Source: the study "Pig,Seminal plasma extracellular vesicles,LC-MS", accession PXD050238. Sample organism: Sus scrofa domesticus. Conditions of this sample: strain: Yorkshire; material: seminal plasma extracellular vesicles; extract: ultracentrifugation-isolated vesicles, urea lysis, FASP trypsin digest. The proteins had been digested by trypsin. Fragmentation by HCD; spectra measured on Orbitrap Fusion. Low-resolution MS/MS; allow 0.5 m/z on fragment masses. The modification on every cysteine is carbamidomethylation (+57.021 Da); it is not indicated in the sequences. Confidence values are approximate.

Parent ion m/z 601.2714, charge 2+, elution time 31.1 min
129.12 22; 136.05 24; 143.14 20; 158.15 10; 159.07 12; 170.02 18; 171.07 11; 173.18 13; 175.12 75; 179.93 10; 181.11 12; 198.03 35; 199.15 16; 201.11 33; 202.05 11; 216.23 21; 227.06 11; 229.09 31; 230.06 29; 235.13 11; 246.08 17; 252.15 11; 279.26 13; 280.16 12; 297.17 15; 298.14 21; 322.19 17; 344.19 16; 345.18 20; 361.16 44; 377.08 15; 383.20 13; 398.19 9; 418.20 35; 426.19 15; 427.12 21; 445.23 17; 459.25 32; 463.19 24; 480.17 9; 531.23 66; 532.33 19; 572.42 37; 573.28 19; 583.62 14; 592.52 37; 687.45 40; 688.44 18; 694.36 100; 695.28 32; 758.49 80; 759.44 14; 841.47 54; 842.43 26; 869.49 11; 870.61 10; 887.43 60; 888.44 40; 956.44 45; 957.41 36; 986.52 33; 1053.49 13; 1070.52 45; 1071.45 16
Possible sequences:
  MNDFYIQDR, secure, 99%
Mods: none; Chemical formula: C52H76N14O17S; Explained intensity: 42%
Assignments: 136.05 -> imm Y, 175.12 -> y1+, 229.09 -> b2-NH3+, 246.08 -> b2+, 344.19 -> b3-NH3+, 361.16 -> b3+, 418.20 -> y3+, 480.17 -> a4+, 531.23 -> y4+, 532.33 -> y4+ isotope, 592.52 -> parent-H2O++, 694.36 -> y5+, 695.28 -> y5+ isotope, 841.47 -> y6+, 842.43 -> y6+ isotope, 956.44 -> y7+, 1053.49 -> y8-NH3+, 1070.52 -> y8+, 1071.45 -> y8+ isotope